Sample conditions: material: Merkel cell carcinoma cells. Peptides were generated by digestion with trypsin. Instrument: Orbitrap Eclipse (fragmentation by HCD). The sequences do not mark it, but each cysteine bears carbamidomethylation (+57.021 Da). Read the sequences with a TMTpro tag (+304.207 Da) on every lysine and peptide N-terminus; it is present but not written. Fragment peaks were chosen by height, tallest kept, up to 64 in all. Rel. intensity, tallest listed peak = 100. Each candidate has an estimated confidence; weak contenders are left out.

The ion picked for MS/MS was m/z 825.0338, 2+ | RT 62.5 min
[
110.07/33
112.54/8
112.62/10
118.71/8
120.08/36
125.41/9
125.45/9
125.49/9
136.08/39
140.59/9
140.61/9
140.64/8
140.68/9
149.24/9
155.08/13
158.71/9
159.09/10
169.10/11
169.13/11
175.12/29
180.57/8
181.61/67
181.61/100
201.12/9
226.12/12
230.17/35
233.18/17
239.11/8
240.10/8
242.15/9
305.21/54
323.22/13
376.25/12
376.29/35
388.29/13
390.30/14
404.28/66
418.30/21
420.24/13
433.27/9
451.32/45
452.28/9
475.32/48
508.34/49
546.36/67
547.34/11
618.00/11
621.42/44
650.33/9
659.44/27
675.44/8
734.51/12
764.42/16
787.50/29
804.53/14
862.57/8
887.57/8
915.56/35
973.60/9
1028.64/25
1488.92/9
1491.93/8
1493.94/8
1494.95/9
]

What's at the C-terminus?
The residue is lysine (K).

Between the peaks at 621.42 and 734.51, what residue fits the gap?
The gap equals 113.09 and corresponds to leucine or isoleucine (L/I), which has a residue mass of 113.08.

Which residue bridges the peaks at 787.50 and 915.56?
Taking the difference yields 128.06, in agreement with glutamine (Q), residue mass 128.06.

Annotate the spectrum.
305.21 [whole tag] | 376.29 [a1] | 404.28 [b1] | 451.32 [y1] | 475.32 [b2] | 508.34 [y2] | 546.36 [b3] | 621.42 [y3] | 659.44 [b4] | 734.51 [y4] | 787.50 [b5] | 862.57 [y5] | 887.57 [a6] | 915.56 [b6] | 973.60 [y6-NH3] | 1028.64 [b7]

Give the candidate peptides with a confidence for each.
VAAIQQILGK
Estimated probability: 99%
Other possibilities: none found